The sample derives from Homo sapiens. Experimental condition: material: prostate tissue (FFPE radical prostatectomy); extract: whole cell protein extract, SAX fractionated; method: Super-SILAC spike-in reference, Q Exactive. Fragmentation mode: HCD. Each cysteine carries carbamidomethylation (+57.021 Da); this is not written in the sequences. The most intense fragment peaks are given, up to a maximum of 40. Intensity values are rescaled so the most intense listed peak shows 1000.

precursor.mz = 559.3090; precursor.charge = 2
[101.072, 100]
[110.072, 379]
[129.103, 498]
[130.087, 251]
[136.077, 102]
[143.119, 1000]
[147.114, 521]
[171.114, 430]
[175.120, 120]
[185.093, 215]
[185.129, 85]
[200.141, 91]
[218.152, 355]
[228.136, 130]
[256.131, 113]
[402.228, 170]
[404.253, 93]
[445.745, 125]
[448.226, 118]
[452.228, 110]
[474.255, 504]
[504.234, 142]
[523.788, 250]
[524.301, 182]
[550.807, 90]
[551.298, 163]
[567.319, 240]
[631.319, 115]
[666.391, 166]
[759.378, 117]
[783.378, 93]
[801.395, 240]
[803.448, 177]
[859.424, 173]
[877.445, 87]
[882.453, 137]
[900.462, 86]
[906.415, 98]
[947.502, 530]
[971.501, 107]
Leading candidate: AVGSHVYSVAK
Confidence: 99%
Other contenders: n/a
Explained intensity: 80%; Protein's organism: Homo sapiens; Observed mass: 1116.603 Da; Order not shown by the fragments: none
Explained peaks:
147.114	y1
218.152	y2
404.253	y4
567.319	y5
666.391	y6
803.448	y7
402.228	y7++
445.745	y8++
947.502	y9
474.255	y9++
523.788	y10++
171.114	b2
228.136	b3
452.228	b5
551.298	b6
801.395	b8
900.462	b9
971.501	b10
129.103	y1-H2O
130.087	y1-NH3
783.378	b8-H2O
882.453	b9-H2O
143.119	a2
200.141	a3
110.072	imm. H
136.077	imm. Y